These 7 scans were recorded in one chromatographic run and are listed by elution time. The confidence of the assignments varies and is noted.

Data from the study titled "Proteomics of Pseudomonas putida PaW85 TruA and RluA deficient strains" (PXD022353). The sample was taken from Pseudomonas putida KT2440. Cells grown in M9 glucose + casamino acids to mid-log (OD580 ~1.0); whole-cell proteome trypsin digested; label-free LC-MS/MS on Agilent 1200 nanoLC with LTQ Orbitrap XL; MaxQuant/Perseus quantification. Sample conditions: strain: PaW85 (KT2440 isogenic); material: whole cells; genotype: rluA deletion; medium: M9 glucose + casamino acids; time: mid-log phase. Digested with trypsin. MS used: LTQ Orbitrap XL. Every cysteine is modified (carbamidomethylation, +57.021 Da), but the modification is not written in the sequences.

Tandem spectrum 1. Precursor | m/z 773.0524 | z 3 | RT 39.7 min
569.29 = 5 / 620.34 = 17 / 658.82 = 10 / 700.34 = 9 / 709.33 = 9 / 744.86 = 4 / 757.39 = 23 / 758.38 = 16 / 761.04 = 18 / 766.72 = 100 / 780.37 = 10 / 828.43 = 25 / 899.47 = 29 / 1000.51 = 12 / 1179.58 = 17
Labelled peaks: -
Possible peptides: unidentified

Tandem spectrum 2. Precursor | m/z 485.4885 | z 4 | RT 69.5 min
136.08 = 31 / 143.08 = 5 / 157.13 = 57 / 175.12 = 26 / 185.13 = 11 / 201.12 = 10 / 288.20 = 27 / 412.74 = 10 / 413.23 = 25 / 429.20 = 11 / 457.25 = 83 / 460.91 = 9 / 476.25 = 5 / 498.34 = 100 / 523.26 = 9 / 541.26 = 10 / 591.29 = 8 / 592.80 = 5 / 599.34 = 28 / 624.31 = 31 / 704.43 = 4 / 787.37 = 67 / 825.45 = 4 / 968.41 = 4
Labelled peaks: -
Possible peptides: unknown

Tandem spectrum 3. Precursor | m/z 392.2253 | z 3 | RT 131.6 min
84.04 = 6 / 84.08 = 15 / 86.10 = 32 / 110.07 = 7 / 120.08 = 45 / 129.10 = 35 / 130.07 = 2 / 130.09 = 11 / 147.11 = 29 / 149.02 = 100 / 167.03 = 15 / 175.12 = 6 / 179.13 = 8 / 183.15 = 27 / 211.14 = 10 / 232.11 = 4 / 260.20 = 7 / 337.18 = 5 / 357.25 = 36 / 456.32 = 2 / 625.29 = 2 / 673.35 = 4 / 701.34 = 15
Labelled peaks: y1 (147.11) | y2 (260.20) | y3 (357.25) | y3++ (179.13) | y4 (456.32) | y1-H2O (129.10) | y1-NH3 (130.09) | b5-H2O (701.34) | int(PI-CO) (183.15) | int(PI) (211.14) | imm E-H2O (84.04) | imm K-NH3 (84.08) | imm L/I (86.10) | imm F (120.08)
Possible peptides:
- EQKWFVPIK: highly likely
Error: -0.5 ppm; Share of listed intensity explained: 66%; Protein: Iron-sulfur cluster carrier protein (mrp, Q88NV6); Stretches of unproven order: E1-F5

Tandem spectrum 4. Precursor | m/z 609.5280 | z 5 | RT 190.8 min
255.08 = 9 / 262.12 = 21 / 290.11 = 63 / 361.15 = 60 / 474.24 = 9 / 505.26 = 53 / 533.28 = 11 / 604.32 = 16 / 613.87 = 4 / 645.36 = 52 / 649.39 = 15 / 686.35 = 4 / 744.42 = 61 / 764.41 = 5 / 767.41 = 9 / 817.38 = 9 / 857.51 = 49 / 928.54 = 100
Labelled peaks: -
Possible peptides: no peptide assigned

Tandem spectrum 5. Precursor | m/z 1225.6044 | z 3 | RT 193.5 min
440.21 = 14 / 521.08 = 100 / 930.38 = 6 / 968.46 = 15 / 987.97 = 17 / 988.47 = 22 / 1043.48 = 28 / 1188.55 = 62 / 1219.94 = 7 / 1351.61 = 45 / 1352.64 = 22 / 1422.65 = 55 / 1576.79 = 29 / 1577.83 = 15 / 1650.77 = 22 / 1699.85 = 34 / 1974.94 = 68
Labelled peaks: y9 (968.46) | y11 (1188.55) | y12 (1351.61) | y13 (1422.65) | y15 (1650.77) | y18 (1974.94) | y18++ (987.97) | b8 (930.38) | b9 (1043.48) | b15 (1699.85) | int(PQVD) (440.21) | y18++ isotope (988.47)
Possible peptides:
- HTVNSEFDIKQISSLPQVDIAYGYGNVTDTAYK with an M+1 precursor: highly likely
Share of listed intensity explained: 69%; Stretches of unproven order: H1-D8, K10-L15, P16-V18, D19-I20, G23-Y24, G25-K33

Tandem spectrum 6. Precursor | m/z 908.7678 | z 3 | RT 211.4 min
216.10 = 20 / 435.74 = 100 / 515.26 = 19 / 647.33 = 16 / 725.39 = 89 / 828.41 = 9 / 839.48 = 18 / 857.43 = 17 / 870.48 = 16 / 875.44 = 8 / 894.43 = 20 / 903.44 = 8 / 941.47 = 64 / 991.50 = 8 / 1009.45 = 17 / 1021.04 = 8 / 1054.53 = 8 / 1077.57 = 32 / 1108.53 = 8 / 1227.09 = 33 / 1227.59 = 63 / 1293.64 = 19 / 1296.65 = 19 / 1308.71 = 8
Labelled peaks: -
Possible peptides: not identified

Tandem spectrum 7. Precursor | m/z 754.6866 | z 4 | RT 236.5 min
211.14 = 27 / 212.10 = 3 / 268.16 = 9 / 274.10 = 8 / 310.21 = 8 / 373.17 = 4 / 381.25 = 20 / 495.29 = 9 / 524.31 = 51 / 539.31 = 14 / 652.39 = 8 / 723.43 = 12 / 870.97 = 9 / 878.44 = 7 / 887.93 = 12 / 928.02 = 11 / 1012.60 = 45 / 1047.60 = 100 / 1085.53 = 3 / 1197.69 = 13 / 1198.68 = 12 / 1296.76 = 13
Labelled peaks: -
Possible peptides: unidentified